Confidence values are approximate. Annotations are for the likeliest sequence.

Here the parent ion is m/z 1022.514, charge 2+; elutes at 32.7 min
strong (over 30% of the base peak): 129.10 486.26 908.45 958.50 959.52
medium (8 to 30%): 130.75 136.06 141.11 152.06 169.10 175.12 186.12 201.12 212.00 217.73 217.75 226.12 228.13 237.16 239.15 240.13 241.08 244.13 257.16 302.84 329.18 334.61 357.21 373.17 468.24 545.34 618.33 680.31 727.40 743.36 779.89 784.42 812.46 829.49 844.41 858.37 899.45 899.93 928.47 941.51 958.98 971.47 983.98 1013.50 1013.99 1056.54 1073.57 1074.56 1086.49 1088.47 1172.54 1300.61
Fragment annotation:
mz,ion
129.10,y1-H2O
201.12,a2
244.13,internal DK
357.21,b3
468.24,b4-H2O
486.26,b4
545.34,y4
727.40,b6
779.89,y12²⁺
812.46,y6-NH3
829.49,y6
844.41,y13²⁺
899.45,y14-H2O²⁺
908.45,y14²⁺
941.51,y7-NH3
971.47,b8
1013.50,prec-H2O²⁺
1013.99,prec-NH3²⁺
1056.54,y8-NH3
1073.57,y8
1086.49,b9
1300.61,y10-NH3
Peptide: IDKELQEDDEQRLREK [secure]
Elemental formula: C84H142N26O33
Theoretical neutral mass: 2043.0233 Da
Share of listed intensity explained: 50%
Bond coverage: 8 of 15
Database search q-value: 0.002
Neutral mass: 2043.013 Da
Residues whose order the peaks leave open: I1-D2, L5-Q6, E7-D8, Q11-R12, L13-K16

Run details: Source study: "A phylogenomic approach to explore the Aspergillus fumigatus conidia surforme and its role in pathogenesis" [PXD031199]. The digesting enzyme was trypsin. MS used: Q Exactive HF.